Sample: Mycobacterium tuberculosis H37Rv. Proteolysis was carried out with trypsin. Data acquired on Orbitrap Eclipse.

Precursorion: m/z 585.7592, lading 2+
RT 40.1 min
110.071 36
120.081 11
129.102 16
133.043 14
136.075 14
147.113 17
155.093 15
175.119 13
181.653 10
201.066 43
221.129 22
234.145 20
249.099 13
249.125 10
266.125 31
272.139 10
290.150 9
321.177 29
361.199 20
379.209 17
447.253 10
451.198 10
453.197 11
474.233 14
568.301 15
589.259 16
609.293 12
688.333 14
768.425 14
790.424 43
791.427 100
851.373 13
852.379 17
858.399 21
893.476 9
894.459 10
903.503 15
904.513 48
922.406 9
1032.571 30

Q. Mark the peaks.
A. y1 at 175.119; y2 at 290.150; y4 at 474.233; y5 at 589.259; y6 at 688.333; y8 at 922.406; b2 at 249.125; y2-H2O at 272.139; y8-CH4SO at 858.399; y8-NH3 2+ at 453.197; a2 at 221.129; F immonium at 120.081

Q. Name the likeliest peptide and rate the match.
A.
- TFSM(+15.99)VDSPDR - confident, 99%